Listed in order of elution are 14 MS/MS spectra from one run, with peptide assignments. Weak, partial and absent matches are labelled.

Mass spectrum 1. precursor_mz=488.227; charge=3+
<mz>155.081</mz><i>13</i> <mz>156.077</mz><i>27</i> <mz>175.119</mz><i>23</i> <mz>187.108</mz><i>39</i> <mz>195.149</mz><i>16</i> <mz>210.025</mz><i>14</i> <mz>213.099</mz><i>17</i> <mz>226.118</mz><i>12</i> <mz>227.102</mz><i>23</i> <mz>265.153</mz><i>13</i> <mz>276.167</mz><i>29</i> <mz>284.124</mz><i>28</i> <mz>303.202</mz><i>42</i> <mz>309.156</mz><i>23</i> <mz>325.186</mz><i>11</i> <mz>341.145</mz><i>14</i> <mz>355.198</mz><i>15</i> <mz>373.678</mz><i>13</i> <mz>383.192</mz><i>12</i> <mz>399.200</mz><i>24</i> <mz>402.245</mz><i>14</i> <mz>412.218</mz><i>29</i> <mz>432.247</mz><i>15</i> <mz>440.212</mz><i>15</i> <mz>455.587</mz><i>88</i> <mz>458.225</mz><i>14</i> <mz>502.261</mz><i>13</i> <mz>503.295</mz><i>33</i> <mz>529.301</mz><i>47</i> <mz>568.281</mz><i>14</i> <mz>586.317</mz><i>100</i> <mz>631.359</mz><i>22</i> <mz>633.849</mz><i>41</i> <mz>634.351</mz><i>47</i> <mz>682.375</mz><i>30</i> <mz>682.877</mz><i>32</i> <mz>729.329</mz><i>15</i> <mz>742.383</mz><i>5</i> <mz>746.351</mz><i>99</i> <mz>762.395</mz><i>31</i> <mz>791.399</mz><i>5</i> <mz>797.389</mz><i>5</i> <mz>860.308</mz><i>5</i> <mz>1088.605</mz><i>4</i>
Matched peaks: y3 +GVK at 303.202, y4 +E at 432.247, y5 +P at 529.301, y5^2+ at 265.153, y6 +G at 586.317, y7 +C[Carbamidomethyl] at 746.351, y7^2+ at 373.678, b4 at 458.225, y7-17 at 729.329, b2-18 at 226.118, b2-17 at 227.102, b3-18 at 325.186, b4-18 at 440.212, internal-GPE at 284.124, internal-GPEG at 341.145, internal-PEGV at 383.192
Assignment: DKVDAGMC[Carbamidomethyl]GPEGVK (high)
Mods: carbamidomethylation on C8 | Molecular formula: C59H99N17O22S2 | Share of listed intensity explained: 42% | Taxon: Salmo salar

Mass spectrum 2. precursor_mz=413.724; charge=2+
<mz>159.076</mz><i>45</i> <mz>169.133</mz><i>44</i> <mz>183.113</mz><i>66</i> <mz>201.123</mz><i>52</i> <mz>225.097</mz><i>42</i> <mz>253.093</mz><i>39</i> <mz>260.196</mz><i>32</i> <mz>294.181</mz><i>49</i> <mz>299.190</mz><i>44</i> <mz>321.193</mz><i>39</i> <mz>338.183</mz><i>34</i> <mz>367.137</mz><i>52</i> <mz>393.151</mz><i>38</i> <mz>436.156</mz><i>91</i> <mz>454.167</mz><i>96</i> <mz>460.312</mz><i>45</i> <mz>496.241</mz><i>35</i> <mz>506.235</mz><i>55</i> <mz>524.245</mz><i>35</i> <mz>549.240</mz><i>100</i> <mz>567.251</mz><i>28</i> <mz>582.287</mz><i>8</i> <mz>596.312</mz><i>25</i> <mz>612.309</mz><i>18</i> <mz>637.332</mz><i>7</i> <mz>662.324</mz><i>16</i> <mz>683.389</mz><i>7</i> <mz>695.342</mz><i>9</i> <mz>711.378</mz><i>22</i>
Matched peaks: y2 +LK at 260.196, y4 +SL at 460.312, y5^2+ +H at 299.190, b3 +[Carbamyl]-ADH at 367.137, b4 +S at 454.167, b5 +L at 567.251, b4-18 at 436.156, b5-18 at 549.240, b6-18 at 662.324, internal-SL-18 at 183.113, internal-SL at 201.123, internal-HS at 225.097, internal-DH at 253.093, internal-HSL at 338.183
Assignment: [Carbamyl]-ADHSLLK (high)
Mods: carbamylation on the N-terminus | Molecular formula: C35H59N11O12 | Share of listed intensity explained: 63%

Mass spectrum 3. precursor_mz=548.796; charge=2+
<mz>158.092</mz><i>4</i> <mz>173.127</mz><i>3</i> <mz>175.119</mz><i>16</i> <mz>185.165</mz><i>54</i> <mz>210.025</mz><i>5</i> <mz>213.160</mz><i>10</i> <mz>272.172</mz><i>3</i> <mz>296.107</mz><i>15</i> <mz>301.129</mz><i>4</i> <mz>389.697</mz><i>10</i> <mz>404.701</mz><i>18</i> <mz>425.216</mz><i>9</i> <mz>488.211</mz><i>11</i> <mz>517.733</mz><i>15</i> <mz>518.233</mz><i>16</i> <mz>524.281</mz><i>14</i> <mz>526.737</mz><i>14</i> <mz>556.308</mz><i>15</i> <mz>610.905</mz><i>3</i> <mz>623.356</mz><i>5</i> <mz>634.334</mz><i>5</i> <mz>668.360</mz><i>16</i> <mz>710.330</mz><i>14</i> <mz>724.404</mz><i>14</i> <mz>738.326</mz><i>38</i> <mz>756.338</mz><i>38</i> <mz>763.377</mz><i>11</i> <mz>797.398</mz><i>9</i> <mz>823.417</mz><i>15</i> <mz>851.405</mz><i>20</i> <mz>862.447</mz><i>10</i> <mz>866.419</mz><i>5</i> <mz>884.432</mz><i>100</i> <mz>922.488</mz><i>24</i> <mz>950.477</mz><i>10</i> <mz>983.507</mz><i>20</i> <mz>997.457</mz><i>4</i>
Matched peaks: y6 at 668.360, y7 +E at 797.398, y8 +S at 884.432, y9 +V at 983.507, b2 +LV at 213.160, b7 at 738.326, b8 +L at 851.405, b9 +V at 950.477, y8-18 at 866.419, a2 at 185.165, a7 at 710.330, a8 at 823.417, a9 at 922.488
Assignment: LVSESAELVK, carrying a sodium ion in place of a proton (+21.982 Da) at an undetermined site (high)

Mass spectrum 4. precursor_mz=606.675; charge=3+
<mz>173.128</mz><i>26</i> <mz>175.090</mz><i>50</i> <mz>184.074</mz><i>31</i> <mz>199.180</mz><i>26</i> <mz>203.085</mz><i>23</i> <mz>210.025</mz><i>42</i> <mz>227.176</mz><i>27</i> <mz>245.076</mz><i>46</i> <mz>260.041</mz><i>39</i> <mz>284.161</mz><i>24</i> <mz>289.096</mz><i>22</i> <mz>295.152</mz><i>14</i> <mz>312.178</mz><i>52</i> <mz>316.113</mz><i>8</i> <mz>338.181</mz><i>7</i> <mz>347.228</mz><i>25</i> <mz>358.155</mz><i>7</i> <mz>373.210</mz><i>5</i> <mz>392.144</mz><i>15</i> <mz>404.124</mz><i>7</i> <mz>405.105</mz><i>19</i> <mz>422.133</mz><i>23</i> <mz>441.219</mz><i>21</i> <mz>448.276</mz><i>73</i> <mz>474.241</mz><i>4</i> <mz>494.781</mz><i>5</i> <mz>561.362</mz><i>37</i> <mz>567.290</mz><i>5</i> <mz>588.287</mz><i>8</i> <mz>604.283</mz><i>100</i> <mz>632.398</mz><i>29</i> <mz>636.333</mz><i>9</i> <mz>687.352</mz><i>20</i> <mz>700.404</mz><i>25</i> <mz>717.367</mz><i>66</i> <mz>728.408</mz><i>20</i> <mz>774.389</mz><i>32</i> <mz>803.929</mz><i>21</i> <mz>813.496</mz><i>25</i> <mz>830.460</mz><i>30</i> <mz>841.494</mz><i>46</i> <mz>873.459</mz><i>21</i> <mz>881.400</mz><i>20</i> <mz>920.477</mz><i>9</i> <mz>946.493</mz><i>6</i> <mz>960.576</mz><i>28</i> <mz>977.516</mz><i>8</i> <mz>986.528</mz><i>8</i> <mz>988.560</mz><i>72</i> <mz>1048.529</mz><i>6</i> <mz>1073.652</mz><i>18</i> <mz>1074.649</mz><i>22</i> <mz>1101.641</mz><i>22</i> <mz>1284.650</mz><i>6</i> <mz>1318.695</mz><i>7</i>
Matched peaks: y2 +HR at 312.178, y3 +E at 441.219, y4 +Y at 604.283, y5 +I at 717.367, y6 +L at 830.460, y7 +F at 977.516, b6 at 728.408, b7 +L at 841.494, b8 +F at 988.560, b8^2+ at 494.781, b9 +L at 1101.641, y2-17 at 295.152, a7 at 813.496, a9 at 1073.652, a9 isotope at 1074.649
Assignment: VIDRPFLFLIYEHR (very high)
Mods: none | Molecular formula: C88H132N22O20 | Share of listed intensity explained: 38% | Taxon: Salmo salar

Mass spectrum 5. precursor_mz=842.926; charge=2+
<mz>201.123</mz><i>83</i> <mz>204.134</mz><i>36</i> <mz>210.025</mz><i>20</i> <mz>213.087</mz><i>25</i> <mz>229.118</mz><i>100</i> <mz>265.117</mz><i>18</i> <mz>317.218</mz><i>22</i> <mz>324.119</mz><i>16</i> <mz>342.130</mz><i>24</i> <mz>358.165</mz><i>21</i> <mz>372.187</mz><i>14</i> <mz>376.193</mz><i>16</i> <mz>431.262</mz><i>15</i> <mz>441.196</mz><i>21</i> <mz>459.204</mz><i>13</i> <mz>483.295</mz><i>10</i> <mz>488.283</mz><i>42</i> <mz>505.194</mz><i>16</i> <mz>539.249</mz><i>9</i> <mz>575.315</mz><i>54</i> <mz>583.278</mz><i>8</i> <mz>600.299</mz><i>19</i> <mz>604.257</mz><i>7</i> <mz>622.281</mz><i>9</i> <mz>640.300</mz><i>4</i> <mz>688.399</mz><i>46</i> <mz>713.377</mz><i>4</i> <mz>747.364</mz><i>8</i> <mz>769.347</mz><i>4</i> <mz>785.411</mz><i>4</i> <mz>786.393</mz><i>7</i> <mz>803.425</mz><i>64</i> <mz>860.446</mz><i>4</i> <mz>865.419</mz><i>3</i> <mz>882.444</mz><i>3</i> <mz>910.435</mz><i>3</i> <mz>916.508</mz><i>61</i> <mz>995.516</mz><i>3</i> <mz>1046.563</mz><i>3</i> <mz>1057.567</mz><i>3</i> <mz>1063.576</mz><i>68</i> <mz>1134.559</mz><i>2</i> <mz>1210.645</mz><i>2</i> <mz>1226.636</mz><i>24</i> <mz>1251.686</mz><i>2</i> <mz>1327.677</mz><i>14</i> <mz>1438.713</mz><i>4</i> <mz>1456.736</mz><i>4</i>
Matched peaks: none made
Assignment: not identified

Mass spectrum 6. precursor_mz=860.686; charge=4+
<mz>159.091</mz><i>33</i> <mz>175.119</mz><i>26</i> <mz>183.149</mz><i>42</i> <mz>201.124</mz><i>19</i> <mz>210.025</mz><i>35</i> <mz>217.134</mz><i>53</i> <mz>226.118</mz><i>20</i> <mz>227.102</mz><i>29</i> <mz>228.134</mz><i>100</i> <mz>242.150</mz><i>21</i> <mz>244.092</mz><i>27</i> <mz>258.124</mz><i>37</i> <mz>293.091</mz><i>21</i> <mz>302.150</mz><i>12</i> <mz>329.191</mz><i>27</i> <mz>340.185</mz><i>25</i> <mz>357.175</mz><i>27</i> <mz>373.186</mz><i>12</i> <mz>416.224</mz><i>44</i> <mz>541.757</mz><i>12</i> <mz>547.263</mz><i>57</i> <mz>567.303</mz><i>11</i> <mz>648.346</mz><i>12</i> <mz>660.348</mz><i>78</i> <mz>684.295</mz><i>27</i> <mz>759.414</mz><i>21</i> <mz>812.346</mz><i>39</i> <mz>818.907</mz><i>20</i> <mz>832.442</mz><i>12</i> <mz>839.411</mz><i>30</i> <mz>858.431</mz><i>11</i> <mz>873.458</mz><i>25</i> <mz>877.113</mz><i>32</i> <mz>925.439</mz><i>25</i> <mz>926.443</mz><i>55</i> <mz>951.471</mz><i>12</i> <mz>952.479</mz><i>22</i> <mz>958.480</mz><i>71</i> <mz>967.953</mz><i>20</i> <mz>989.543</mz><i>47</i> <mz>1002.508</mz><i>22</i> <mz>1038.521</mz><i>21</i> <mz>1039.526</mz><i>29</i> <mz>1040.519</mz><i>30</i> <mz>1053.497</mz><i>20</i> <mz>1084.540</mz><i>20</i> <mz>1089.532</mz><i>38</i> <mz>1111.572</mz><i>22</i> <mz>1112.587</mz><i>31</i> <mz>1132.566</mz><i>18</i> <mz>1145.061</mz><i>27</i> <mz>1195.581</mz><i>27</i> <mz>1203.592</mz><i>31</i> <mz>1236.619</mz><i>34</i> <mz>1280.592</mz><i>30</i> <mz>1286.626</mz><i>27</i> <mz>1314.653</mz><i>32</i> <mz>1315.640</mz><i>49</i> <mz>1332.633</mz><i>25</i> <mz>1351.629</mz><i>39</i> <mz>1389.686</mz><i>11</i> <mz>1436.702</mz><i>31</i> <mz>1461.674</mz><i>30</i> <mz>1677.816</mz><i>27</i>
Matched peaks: y1 +R at 175.119, y3 +PG at 329.191, y4 +S at 416.224, y5 +M at 547.263, y6 +L at 660.348, y7 +V at 759.414, y8 +N at 873.458, y9 +E at 1002.508, y10 +S at 1089.532, y12 +DF at 1351.629, y15 +PTK at 1677.816, y15^2+ at 839.411, y24^2+ at 1314.653, y26^2+ +PF at 1436.702, b2 +LN at 228.134, b3 +E at 357.175, b5 +PL at 567.303, internal-PFG at 302.150, internal-EPL at 340.185
Assignment: LNEPLPFGPSVSHLC[Carbamidomethyl]LPTKDFSENVLMSPGR via the M+1 peak (very high)
Mods: carbamidomethylation on C15 | Molecular formula: C153H240N40O46S2 | Share of listed intensity explained: 35%

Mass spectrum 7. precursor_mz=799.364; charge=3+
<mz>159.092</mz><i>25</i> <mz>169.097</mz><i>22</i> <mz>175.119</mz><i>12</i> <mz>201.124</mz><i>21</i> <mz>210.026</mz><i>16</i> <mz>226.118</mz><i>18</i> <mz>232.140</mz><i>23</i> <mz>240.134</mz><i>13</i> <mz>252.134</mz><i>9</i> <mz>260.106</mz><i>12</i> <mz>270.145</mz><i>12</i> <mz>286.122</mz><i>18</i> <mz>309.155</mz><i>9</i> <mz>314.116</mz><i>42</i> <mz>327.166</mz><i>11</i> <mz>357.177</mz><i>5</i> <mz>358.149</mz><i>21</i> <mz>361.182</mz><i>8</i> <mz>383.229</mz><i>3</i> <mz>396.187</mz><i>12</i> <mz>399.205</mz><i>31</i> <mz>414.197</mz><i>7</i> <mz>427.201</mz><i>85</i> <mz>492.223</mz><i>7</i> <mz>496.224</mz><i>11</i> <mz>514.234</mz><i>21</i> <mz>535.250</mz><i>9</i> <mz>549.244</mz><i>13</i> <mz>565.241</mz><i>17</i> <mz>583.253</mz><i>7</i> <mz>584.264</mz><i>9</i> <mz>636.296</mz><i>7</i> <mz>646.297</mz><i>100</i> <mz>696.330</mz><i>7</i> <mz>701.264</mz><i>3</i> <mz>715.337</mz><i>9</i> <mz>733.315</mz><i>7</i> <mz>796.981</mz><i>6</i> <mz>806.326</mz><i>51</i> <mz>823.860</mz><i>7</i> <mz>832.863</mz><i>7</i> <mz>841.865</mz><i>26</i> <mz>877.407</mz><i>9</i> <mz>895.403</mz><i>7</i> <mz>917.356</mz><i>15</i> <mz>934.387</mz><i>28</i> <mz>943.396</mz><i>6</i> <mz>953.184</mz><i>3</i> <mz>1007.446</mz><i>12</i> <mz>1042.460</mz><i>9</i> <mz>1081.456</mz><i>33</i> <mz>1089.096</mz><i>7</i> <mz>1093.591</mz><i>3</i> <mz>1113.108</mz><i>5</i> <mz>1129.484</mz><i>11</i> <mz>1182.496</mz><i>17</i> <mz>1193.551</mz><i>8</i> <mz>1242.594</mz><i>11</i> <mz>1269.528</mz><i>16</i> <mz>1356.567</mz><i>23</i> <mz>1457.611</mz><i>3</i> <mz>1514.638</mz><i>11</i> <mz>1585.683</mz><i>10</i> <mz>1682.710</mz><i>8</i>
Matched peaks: y1 +R at 175.119, y2 +G at 232.140, y3 +E at 361.182, y4 +M at 492.223, y5 +G at 549.244, y6 +P at 646.297, y7 +C[Carbamidomethyl] at 806.326, y8 +Q at 934.387, y9 +F at 1081.456, y10 +T at 1182.496, y11 +S at 1269.528, y12 +S at 1356.567, y13 +T at 1457.611, y14 +G at 1514.638, y15 +A at 1585.683, y16 +P at 1682.710, y16^2+ at 841.865, b3 +C[Pyro-carbamidomethyl]AV at 314.116, b4 +I at 427.201, b5 +S at 514.234, y8-17 at 917.356, y16-18^2+ at 832.863, b5-18 at 496.224, b6-18 at 583.253, a3 at 286.122, a4 at 399.205, internal-PA at 169.097, internal-IS at 201.124, internal-PAG at 226.118, internal-PAGT at 327.166, internal-PAGTS at 414.197
Assignment: C[Pyro-carbamidomethyl]AVISSIPAGTSSTFQC[Carbamidomethyl]PGMEGR (moderate)

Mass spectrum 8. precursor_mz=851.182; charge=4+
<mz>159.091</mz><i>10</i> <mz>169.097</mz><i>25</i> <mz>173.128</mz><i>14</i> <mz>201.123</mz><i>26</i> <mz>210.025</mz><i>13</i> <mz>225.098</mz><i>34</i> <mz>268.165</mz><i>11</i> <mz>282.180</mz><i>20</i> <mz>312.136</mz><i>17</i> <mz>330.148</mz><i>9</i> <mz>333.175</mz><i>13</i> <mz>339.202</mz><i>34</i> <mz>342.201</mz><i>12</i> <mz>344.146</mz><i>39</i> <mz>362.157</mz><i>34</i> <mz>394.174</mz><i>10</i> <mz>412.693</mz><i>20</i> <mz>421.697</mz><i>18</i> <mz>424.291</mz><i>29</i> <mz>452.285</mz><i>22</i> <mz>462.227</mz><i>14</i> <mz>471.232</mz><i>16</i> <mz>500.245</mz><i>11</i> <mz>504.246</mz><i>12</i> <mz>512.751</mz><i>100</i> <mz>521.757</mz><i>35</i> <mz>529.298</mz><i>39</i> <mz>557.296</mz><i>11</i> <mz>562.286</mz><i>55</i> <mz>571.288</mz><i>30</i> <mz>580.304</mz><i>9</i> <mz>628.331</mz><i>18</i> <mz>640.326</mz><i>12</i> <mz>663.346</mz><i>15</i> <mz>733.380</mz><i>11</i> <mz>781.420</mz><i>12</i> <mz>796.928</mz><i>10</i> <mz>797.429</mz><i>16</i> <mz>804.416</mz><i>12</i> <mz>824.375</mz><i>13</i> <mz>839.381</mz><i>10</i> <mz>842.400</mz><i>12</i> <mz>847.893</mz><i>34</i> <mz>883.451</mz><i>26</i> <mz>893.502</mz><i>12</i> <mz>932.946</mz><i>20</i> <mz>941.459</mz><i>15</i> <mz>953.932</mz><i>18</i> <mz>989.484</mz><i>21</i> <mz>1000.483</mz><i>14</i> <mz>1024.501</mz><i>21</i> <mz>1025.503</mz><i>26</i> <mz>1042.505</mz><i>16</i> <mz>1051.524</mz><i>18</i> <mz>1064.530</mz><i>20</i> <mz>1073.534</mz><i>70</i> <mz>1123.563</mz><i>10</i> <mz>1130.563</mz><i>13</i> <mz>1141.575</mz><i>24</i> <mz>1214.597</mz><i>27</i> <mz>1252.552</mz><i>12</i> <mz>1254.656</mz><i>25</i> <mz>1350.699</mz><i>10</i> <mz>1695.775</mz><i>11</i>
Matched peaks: none made
Assignment: not identified

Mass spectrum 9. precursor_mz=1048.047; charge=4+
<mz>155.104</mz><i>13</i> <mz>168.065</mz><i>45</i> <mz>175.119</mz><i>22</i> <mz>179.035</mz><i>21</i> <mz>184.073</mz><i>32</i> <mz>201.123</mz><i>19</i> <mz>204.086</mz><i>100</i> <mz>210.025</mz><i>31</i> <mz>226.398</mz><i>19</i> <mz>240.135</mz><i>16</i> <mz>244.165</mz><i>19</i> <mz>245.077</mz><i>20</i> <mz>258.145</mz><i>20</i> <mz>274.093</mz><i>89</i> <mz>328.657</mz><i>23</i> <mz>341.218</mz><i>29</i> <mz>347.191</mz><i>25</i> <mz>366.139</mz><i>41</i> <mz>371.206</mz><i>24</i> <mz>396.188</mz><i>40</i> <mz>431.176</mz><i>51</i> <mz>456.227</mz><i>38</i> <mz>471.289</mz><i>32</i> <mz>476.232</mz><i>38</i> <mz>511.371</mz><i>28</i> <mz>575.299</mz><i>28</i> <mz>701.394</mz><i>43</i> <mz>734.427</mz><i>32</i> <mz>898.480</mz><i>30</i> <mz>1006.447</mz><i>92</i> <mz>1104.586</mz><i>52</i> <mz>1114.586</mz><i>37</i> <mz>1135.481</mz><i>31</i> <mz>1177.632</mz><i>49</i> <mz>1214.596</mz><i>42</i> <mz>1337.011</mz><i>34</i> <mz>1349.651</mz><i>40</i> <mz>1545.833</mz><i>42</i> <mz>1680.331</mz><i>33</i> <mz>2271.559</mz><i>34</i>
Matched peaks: y3 +AEK at 347.191, y4 +E at 476.232, y5 +V at 575.299, y10 at 1006.447, y11 +E at 1135.481, y13 +LT at 1349.651, b2 +KE at 258.145, b20^2+ at 1177.632, b2-18 at 240.135
Assignment: KEHITQTFPNINDLVKQSIFISVSVLTEGGGEMVEAEK via the M+1 peak (low); alternatively KEHITQTFPNIN[Deamidated]DLVKQSIFISVSVLTEGGGEMVEAEK (very low)

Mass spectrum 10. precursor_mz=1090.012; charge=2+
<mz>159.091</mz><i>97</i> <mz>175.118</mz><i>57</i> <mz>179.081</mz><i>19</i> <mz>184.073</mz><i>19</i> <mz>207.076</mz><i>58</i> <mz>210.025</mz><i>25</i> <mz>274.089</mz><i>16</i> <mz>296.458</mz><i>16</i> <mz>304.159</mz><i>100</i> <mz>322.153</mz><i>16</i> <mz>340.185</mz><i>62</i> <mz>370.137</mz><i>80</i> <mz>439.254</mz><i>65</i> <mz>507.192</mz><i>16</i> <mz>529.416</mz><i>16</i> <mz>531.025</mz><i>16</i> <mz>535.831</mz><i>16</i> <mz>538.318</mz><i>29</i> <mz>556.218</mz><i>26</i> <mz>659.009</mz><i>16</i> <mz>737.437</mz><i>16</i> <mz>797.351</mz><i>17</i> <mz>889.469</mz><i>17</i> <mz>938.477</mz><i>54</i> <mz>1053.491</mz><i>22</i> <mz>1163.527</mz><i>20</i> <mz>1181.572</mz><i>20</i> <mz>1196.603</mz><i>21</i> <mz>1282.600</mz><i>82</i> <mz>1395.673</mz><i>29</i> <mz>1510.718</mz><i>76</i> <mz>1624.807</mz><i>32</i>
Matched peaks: y1 +R at 175.118, y2 +E at 304.159, y11 at 1282.600, y12 +L at 1395.673, y13 +D at 1510.718, y10-18 at 1163.527
Assignment: IAVSC[Carbamidomethyl]HDLTFSLQGC[Carbamidomethyl]ANER via the M+1 peak (moderate)

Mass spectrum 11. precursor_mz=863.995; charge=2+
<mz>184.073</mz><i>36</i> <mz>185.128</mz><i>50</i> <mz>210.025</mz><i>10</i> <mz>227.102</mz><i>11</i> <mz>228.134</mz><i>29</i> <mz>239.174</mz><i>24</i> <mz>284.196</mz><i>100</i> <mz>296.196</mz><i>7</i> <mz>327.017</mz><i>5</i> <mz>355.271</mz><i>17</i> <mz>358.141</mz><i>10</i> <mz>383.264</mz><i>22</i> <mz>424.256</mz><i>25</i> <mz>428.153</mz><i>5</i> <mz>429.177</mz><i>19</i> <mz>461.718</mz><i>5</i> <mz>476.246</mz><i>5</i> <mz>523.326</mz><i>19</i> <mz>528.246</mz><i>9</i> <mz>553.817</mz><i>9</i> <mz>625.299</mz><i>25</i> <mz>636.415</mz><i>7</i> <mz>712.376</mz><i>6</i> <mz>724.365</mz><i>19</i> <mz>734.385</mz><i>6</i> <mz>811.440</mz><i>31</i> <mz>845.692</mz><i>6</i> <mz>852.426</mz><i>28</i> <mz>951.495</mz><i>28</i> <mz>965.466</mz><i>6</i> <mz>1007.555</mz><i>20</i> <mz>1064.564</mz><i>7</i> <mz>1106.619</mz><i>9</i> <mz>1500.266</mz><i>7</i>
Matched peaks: b2 +LA at 185.128, b3 +V at 284.196, b4 +V at 383.264, b8 at 811.440, b10 +PV at 1007.555, b11 +V at 1106.619, a4 at 355.271, internal-VVP at 296.196, internal-PEM at 358.141, internal-PVVQ at 424.256, internal-PEMA at 429.177, internal-PEMAPV at 625.299
Assignment: LAVVPEMAPVVQVLVY (high)
Mods: none | Molecular formula: C82H135N17O21S | Share of listed intensity explained: 54% | Taxon: Salmo salar

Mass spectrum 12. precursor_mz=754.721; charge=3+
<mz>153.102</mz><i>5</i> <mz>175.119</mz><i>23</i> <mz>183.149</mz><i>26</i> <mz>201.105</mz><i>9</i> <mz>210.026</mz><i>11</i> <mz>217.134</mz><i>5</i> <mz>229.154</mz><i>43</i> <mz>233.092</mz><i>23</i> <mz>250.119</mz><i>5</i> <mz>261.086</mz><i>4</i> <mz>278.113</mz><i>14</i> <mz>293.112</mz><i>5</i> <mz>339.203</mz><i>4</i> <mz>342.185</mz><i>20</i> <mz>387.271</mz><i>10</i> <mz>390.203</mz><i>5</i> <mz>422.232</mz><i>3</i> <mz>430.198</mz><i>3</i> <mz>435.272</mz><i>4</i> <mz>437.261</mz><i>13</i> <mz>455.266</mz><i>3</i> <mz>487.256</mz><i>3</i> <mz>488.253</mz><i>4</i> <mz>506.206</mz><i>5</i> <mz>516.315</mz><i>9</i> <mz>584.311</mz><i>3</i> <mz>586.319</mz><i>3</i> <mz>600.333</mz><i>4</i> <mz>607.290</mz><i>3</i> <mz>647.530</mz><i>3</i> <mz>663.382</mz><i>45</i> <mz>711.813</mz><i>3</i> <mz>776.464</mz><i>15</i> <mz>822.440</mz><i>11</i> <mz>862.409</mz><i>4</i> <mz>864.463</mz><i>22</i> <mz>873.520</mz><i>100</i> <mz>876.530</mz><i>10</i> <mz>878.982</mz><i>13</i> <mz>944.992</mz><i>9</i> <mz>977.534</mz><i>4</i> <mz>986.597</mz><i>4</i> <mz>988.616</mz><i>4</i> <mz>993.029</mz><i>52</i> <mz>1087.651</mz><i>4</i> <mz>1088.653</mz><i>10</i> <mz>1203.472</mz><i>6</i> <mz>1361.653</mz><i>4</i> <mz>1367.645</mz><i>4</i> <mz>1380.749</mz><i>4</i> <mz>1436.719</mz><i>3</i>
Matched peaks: y1 +R at 175.119, y3 +LV at 387.271, y4 +E at 516.315, y5 +F at 663.382, y6 +I at 776.464, y7 +P at 873.520, y7^2+ at 437.261, y8 +L at 986.597, y9 +T at 1087.651, y13^2+ at 822.440, y14^2+ +L at 878.982, y16^2+ +PM at 993.029, b2 +YN at 278.113, b4 +PM at 506.206, y10-17^2+ at 600.333, b2-17 at 261.086, a2 at 250.119, internal-YE at 293.112, internal-PML at 342.185, internal-IFE at 390.203, internal-PMLI at 455.266, internal-PIFE at 487.256
Assignment: YNPMLIEYETLPIFELVR and a sodium ion in place of a proton (+21.982 Da), position not fixed by the fragments (high)
Taxon: Salmo salar

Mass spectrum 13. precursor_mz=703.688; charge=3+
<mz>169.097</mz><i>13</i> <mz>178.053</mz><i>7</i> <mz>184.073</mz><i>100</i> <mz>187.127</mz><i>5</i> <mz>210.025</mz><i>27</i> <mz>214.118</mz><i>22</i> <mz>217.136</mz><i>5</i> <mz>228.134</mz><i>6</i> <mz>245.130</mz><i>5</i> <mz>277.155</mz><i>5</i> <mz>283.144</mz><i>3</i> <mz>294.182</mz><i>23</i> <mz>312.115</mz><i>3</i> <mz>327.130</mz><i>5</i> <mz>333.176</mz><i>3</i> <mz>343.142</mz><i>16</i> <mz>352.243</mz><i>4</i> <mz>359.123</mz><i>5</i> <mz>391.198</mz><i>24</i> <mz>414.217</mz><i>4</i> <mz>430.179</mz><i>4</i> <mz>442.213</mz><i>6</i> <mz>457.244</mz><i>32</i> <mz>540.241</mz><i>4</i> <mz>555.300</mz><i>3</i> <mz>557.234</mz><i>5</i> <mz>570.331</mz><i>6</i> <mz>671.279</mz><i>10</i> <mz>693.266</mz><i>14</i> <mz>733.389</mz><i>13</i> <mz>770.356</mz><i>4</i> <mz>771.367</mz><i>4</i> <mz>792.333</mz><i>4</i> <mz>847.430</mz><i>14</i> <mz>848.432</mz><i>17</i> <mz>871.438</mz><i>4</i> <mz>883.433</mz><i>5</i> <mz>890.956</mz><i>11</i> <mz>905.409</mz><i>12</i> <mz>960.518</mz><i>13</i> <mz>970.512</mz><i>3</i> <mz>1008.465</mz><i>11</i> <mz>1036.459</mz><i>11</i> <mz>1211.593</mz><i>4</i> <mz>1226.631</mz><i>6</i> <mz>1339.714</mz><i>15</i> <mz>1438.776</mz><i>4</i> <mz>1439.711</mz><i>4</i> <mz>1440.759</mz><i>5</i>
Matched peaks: none made
Assignment: unknown

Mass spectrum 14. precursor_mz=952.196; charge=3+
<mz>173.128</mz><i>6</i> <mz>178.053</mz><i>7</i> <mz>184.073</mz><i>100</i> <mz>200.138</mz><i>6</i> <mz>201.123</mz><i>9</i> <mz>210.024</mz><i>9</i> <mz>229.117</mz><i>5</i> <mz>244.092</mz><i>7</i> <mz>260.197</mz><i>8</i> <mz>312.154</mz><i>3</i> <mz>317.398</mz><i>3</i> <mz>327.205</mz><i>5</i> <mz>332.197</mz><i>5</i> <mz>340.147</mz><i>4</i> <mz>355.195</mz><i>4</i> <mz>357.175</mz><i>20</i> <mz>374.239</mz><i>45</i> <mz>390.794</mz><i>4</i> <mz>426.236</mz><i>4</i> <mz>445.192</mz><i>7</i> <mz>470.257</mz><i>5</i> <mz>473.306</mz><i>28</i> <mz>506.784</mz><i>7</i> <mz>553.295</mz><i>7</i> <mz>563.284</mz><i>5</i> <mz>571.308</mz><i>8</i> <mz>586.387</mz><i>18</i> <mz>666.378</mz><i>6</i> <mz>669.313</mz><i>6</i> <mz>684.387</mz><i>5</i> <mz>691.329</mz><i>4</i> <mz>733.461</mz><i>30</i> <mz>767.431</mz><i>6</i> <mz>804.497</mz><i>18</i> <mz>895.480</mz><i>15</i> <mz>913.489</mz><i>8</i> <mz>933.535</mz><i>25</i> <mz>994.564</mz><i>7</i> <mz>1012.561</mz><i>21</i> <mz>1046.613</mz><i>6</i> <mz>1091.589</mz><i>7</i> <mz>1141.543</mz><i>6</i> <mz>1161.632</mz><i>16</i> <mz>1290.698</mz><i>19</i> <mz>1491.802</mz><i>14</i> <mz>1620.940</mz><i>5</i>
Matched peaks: y2 +LK at 260.197, y3 +N at 374.239, y4 +V at 473.306, y5 +L at 586.387, b2 +QN[Deamidated] at 244.092, b3 +L at 357.175, b4 +I at 470.257, b3-17 at 340.147
Assignment: QN[Deamidated]LIALTEEYAITLEYLEASLVNLK via the M+2 peak (moderate)

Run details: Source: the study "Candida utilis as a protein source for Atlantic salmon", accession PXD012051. Species of origin: Salmo salar. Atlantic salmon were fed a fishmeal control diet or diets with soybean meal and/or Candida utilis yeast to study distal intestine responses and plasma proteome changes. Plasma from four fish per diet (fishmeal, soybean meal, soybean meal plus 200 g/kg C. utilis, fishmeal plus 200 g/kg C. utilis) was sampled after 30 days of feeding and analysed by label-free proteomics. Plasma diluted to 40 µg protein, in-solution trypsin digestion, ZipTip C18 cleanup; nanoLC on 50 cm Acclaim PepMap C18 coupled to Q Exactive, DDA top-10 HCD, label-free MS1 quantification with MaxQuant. The sample: material: blood plasma. The digest was prepared with trypsin. Measurements were performed with Q Exactive as the instrument.